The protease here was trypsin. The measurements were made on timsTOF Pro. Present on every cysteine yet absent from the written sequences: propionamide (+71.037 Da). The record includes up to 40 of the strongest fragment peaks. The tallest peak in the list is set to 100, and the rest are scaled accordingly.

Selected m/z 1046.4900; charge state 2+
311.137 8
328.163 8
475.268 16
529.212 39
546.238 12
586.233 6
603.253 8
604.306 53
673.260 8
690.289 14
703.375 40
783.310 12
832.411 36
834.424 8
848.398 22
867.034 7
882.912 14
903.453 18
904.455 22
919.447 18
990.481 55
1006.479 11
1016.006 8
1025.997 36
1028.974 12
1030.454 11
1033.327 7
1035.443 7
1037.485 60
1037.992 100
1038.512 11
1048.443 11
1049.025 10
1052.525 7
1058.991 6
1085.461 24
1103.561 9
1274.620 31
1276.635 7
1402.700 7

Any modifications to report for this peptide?
Yes, report oxidation on M5.

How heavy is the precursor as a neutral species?
2090.965 Da, i.e. (m/z − 1.00728) × 2.

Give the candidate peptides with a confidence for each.
QQAAM[Oxidation]GSQGNLSAEVEQATR
Est. probability: 99%
Close rivals: nothing close

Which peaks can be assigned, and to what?
mz,ion
311.137,b3-NH3
328.163,b3
475.268,y4
529.212,b5-NH3
546.238,b5
586.233,b6-NH3
603.253,b6
604.306,y5
673.260,b7-NH3
690.289,b7
703.375,y6
832.411,y7
882.912,y17 2+
903.453,y8
990.481,y9
1037.485,prec-H2O 2+
1037.992,prec-NH3 2+
1085.461,b11-NH3
1103.561,y10
1274.620,y12
1402.700,y13

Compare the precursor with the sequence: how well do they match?
Calculated m/z 1046.4898 implies an error of +0.2 ppm.

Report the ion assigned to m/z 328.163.
The signal at m/z 328.163 is annotated b3: the first 3 residues (QQA), charge 1+.

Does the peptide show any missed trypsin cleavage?
No.